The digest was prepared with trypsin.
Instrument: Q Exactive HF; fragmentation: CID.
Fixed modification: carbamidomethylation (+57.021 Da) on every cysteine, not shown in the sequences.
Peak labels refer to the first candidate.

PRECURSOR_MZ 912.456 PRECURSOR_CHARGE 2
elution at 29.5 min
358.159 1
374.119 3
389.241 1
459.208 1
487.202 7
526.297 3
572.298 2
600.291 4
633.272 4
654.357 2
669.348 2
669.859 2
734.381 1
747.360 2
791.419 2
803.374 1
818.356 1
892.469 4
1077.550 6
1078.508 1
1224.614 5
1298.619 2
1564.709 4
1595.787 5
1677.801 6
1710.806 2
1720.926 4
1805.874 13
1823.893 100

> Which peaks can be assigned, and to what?
- 389.24: y3 +ELK
- 526.30: y4 +H
- 654.36: y5 +Q
- 791.42: y6 +H
- 892.47: y7 +T
- 1077.55: y9 +GQ
- 1224.61: y10 +F
- 669.35: y11(2+) +L
- 1595.79: y13 +EE
- 1710.81: y14 +D
- 358.16: b3 +IDE
- 487.20: b4 +E
- 600.29: b5 +L
- 747.36: b6 +F
- 1298.62: b11
- 1564.71: b13 +HE
- 1677.80: b14 +L
- 459.21: a4
- 572.30: a5
- 1823.89: parent
- 374.12: int. DEE

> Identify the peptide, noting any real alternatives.
IDEELFGQTHQHELK (0.99)

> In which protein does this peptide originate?
E3 ubiquitin-protein ligase NEDD4 (Nedd4, P46935), residues 689 to 703.

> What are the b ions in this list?
b3, b4, b5, b6, b11, b13 and b14.